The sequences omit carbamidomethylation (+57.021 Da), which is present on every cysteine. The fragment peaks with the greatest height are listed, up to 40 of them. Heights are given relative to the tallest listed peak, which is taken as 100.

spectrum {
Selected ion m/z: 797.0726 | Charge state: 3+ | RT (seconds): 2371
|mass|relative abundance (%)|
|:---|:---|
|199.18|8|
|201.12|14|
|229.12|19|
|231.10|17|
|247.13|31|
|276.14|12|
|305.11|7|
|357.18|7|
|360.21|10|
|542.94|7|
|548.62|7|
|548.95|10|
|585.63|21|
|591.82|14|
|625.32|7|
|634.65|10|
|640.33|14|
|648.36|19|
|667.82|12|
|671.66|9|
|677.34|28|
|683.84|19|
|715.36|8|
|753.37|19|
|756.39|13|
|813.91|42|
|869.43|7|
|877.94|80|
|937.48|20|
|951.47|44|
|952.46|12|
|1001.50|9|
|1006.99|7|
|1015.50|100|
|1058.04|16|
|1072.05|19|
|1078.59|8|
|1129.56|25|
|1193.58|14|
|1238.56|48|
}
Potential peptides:
1. RRPSKPETTEISEDQFQIDI - 90%
Modified residues: none
Chemical formula: C102H165N29O37
Source protein: Eukaryotic translation initiation factor 4E binding protein (PSYICH_LOCUS10161, A0A9P0GBY1)
Protein positions: 101-120
Annotated peaks:
mz,ion
201.12,internal IS
229.12,y2-H2O
231.10,internal ET
247.13,y2
276.14,internal QF
357.18,internal QID
360.21,y3
591.82,b10^2
640.33,internal PSKPET
648.36,b11^2
756.39,b13^2
813.91,b14^2
869.43,b15-NH3^2
877.94,b15^2
951.47,b16^2
1006.99,b17-NH3^2
1015.50,b17^2
1072.05,b18^2
1129.56,b19^2

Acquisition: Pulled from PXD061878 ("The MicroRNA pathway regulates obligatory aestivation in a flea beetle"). Sampled organism(s): Psylliodes chrysocephalus. Whole bodies of four females pooled, urea/thiourea extraction, chloroform/methanol precipitation, trypsin digestion in RapiGest, C18 StageTip cleanup; nano-LC reversed phase on Q Exactive HF, data-dependent top-10 HCD, label-free quantification in MaxQuant. Proteins were digested with trypsin. Fragmentation = HCD.